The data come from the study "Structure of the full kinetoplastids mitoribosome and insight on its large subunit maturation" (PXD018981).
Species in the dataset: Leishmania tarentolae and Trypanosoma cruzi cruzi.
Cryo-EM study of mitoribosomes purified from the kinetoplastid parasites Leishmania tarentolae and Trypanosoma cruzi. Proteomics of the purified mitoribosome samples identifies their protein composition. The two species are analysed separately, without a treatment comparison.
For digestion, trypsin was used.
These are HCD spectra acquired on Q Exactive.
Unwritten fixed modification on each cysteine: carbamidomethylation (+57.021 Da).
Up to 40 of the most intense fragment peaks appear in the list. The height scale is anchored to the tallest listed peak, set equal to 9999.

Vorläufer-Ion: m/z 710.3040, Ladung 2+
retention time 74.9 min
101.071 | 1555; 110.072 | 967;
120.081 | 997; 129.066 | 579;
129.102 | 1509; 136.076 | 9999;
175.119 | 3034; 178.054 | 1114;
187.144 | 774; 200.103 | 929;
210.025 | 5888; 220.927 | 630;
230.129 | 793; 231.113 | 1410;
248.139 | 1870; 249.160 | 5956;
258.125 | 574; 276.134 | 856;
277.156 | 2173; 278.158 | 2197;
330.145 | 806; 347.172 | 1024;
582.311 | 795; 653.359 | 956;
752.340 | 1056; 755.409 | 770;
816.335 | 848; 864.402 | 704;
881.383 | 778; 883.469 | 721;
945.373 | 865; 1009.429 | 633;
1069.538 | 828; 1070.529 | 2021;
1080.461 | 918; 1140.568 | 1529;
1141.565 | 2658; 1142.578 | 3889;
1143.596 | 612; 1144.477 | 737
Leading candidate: QFAQEAM(+15.99)YMER
Confidence in the match: leaning
Next best: QFAQEAMYM(+15.99)ER (doubtful)
Measured neutral mass: 1418.593 Da
Assignments for the leading candidate: 101.071 a1, 120.081 immonium F, 136.076 immonium Y, 175.119 y1, 248.139 a2, 258.125 b2-H2O, 276.134 b2, 330.145 b3-NH3, 347.172 b3, 752.340 y6-CH4SO, 816.335 y6, 881.383 y7-CH4SO, 945.373 y7, 1144.477 y9